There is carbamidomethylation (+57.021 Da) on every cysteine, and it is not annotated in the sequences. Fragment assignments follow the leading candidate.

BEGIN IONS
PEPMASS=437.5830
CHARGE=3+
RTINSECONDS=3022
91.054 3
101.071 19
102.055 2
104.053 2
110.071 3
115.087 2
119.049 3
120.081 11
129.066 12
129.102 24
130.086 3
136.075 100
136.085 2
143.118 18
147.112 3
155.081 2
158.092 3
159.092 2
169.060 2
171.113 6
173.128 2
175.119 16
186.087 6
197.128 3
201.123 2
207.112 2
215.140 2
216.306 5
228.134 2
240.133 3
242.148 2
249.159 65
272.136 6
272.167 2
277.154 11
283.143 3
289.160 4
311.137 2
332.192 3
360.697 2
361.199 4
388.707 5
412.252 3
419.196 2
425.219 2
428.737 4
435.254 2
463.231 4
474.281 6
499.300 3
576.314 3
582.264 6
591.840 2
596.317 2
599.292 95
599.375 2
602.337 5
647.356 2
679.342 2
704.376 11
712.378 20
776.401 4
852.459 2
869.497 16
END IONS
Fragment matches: 101.071: a2, 129.066: b2, 158.092: a3, 159.092: immonium W, 175.119: y1, 186.087: b3, 361.199: y2, 435.254: y7++, 474.281: y3, 499.300: y8++, 591.840: y10++, 596.317: b7, 602.337: y4, 869.497: y7
Best hit: GAGQKPGIQIWR - 99%
Modified residues: none; Molecular formula: C59H95N19O15; Calculated monoisotopic mass: 1309.7255 Da; Bonds covered: 9 of 11

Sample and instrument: Protease used: trypsin. Spectra were acquired by HCD fragmentation; the instrument was Q Exactive HF-X.